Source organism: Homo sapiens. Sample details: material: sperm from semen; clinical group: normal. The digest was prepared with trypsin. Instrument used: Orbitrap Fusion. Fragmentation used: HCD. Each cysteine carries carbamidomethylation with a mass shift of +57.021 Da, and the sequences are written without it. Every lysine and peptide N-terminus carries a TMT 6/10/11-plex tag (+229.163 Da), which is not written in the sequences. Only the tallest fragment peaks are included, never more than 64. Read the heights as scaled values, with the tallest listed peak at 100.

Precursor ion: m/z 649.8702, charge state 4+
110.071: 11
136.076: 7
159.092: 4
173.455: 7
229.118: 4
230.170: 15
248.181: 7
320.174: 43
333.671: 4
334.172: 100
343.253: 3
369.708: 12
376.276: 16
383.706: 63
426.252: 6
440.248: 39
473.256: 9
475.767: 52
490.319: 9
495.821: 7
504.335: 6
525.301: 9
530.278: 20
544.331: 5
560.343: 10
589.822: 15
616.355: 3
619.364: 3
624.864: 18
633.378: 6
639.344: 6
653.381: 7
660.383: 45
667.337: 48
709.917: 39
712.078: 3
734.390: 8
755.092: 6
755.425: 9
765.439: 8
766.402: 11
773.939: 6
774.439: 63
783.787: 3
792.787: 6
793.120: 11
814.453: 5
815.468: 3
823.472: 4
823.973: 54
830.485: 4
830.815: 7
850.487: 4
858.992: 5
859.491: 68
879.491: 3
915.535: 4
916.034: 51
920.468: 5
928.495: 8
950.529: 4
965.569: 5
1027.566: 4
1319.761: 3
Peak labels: 376.276 y1, 504.335 y2, 633.378 y3, 495.821 y4(2+), 560.343 y5(2+), 624.864 y6(2+), 1319.761 y7, 660.383 y7(2+), 709.917 y8(2+), 774.439 y9(2+), 823.973 y10(2+), 859.491 y11(2+), 916.034 y12(2+), 965.569 y13(2+), 473.256 b2, 530.278 b3, 667.337 b4, 334.172 b4(2+), 766.402 b5, 383.706 b5(2+), 879.491 b6, 440.248 b6(2+), 950.529 b7, 475.767 b7(2+), 525.301 b8(2+), 589.822 b9(2+), 616.355 y3-17, 765.439 y9-18(2+), 850.487 y11-18(2+), 639.344 a4, 229.118 internal VE, 110.071 H immonium, 230.170 whole tag
Sequence: QDGHVLAVEVAEEKEQK
Match confidence: 95%
Calculated mass: 2595.4477 Da
Backbone bonds with an ion: 15 of 16
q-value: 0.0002
Protein match: Calmin (CLMN, Q96JQ2)
Residues: 459-475
Neutral mass: 2595.452 Da
Residues whose order the peaks leave open: Q1-D2